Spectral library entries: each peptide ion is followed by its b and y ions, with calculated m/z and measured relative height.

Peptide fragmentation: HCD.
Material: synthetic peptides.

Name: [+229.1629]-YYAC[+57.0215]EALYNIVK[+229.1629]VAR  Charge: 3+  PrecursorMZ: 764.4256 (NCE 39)
175.1190 79 y(1)+
246.1561 18 y(2)+
345.2245 15 y(3)+
351.7448 5 y(4)++
393.2336 100 b(1)+
401.2790 10 y(5)++
457.8211 9 y(6)++
514.8425 16 y(7)++
556.2969 53 b(2)+
596.3742 25 y(8)++
627.3340 70 b(3)+
652.9162 12 y(9)++
688.4348 25 y(10)++
702.4824 25 y(4)+
752.9561 5 y(11)++
787.3646 36 b(4)+
801.5508 37 y(5)+
832.9714 12 y(12)++
868.4899 15 y(13)++
914.6348 17 y(6)+
916.4072 64 b(5)+
950.0216 19 y(14)++
974.0261 11 b(12)++
987.4443 77 b(6)+
1023.5604 10 b(13)++
1028.6777 34 y(7)+
1059.0789 10 b(14)++
1100.5284 33 b(7)+
1191.7411 35 y(8)+
1263.5917 5 b(8)+
1304.8252 17 y(9)+
1375.8623 14 y(10)+
1377.6346 5 b(9)+

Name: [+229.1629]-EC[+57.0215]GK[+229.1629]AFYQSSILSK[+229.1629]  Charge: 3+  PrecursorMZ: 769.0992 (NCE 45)
359.2128 46 b(1)+
376.2757 85 y(1)+
463.3078 100 y(2)+
467.2650 27 b(4)++
502.7836 40 b(5)++
519.2435 18 b(2)+
576.3178 16 b(6)++
576.3918 41 y(3)+
657.8495 20 b(7)++
689.4759 12 y(4)+
721.8788 32 b(8)++
765.3948 19 b(9)++
776.5079 12 y(5)+
808.9108 14 b(10)++
863.5400 20 y(6)+
933.5228 19 b(4)+
991.5985 9 y(7)+
1004.5599 17 b(5)+
1151.6283 10 b(6)+
1154.6619 6 y(8)+

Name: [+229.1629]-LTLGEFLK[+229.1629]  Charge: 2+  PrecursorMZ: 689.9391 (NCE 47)
343.2543 100 b(1)+
376.2757 77 y(1)+
444.3019 81 b(2)+
489.3598 31 y(2)+
557.3860 24 b(3)+
614.4075 33 b(4)+
636.4282 25 y(3)+
743.4501 52 b(5)+
765.4708 5 y(4)+
822.4922 20 y(5)+
890.5185 14 b(6)+
935.5764 7 y(6)+
1003.6025 4 b(7)+
1036.6240 6 y(7)+

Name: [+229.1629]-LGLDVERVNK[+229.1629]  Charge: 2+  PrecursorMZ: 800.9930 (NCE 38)
343.2543 46 b(1)+
376.2757 61 y(1)+
400.2757 30 b(2)+
487.3032 85 y(6)++
490.3187 18 y(2)+
506.8031 10 b(7)++
513.3598 15 b(3)+
544.8167 8 y(7)++
589.3871 19 y(3)+
613.3588 10 b(9)++
628.3867 100 b(4)+
629.8694 11 y(9)++
727.4551 14 b(5)+
745.4882 20 y(4)+
856.4977 21 b(6)+
874.5308 9 y(5)+
973.5992 53 y(6)+
1088.6261 20 y(7)+
1201.7102 10 y(8)+
1258.7317 36 y(9)+

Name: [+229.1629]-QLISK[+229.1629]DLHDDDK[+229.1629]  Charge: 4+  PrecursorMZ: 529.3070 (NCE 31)
358.2288 3 b(1)+
376.2757 12 y(1)+
429.7114 19 y(5)++
465.2904 5 b(8)+++
471.3128 4 b(2)+
486.2534 36 y(6)++
491.3027 9 y(2)+
503.6328 16 b(9)+++
510.9437 3 y(9)+++
514.8470 1 b(5)++
541.9750 5 b(10)+++
572.3605 100 b(6)++
580.3174 4 b(11)+++
586.3330 4 y(11)+++
606.3297 15 y(3)+
628.9026 35 b(7)++
697.4320 3 b(8)++
721.3566 34 y(4)+
858.4155 3 y(5)+

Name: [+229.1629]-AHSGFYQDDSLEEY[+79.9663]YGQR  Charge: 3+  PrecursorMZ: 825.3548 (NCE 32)
175.1190 45 y(1)+
291.6635 28 b(4)++
301.2073 14 b(1)+
303.1775 11 y(2)+
360.1990 28 y(3)+
365.1977 65 b(5)++
438.2662 20 b(2)+
446.7294 37 b(6)++
510.7587 41 b(7)++
523.2623 34 y(4)+
568.2722 61 b(8)++
582.3197 29 b(4)+
625.7856 78 b(9)++
669.3016 57 b(10)++
725.8436 12 b(11)++
729.3881 100 b(5)+
766.2920 37 y(5)+
892.4515 48 b(6)+
895.3346 46 y(6)+
976.4011 13 b(14)++
1024.3772 54 y(7)+
1137.4612 36 y(8)+
1224.4933 31 y(9)+
1339.5203 16 y(10)+
1454.5471 34 y(11)+